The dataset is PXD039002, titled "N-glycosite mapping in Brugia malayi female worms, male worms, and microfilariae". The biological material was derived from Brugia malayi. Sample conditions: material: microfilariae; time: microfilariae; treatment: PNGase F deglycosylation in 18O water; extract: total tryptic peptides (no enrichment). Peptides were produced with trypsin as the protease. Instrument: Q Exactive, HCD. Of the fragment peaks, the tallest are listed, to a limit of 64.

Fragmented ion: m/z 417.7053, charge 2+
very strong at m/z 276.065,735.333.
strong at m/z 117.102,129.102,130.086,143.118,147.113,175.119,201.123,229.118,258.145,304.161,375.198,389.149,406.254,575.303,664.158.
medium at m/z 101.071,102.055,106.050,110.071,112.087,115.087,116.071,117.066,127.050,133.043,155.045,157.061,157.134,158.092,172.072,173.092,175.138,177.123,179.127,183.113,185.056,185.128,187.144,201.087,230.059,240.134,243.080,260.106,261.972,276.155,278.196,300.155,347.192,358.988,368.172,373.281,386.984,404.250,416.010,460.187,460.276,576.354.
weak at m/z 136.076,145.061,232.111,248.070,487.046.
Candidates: {"VC(cam)DLAEK": "near certain"}
Molecular formula: C34H59N9O13S
Precursor mass error: +0.9 ppm
Intensity explained: 39%
Bonds covered: 6 of 6
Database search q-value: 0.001
Neutral mass: 833.396 Da
Order not fixed by the main ion series: none
Explained peaks: 147.11 -> y1; 276.16 -> y2; 347.19 -> y3; 460.28 -> y4; 575.30 -> y5; 735.33 -> y6; 368.17 -> y6^2; 260.11 -> b2; 129.10 -> y1-18; 130.09 -> y1-17; 258.15 -> y2-18; 232.11 -> a2; 300.16 -> DLA internal; 389.15 -> C(cam)DL internal; 460.19 -> C(cam)DLA internal; 102.06 -> imm(E); 133.04 -> imm(C(cam))